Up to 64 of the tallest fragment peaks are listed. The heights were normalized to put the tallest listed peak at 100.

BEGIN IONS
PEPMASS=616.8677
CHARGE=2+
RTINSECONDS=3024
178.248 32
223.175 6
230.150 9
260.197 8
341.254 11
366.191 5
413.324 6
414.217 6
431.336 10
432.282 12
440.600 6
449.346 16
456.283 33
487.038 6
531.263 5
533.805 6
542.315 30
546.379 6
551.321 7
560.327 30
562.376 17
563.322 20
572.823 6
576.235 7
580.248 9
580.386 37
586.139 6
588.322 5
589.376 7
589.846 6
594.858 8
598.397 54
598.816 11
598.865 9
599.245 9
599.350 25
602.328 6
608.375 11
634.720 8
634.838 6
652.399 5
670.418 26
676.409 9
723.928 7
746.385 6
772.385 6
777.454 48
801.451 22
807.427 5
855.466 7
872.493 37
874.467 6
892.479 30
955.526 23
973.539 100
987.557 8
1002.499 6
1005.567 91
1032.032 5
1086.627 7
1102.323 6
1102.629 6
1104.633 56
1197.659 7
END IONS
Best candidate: KVLDTIMATKL - 99%
Modified residues: none
Chemical formula: C55H101N13O16S
Theoretical neutral mass: 1231.7210 Da
Precursor mass error: -0.1 ppm
Bonds covered: 10 of 10
Protein's organism: Homo sapiens
Neutral mass: 1231.721 Da
Annotated peaks: 230.150 is internal TK, 260.197 is y2, 341.254 is b3, 432.282 is y4, 456.283 is b4, 542.315 is b10-18^2, 551.321 is b10^2, 563.322 is y5, 652.399 is b6-18, 670.418 is b6, 676.409 is y6, 777.454 is y7, 801.451 is b7, 855.466 is b8-17, 872.493 is b8, 874.467 is y8-18, 892.479 is y8, 955.526 is b9-18, 973.539 is b9, 987.557 is y9-18, 1005.567 is y9, 1086.627 is y10-18, 1104.633 is y10

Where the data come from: The sample comes from Homo sapiens. Recorded for this sample: material: CD34-enriched hematopoietic progenitor cells from mobilized blood; clinical group: benign (no hematological malignancy); extract: HLA class I peptides (W6/32 immunoaffinity); method: nano-LC-MS/MS, Orbitrap Fusion Lumos, CID, positive. Sample preparation did not include digestion with a protease. The peptide ions were fragmented by CID.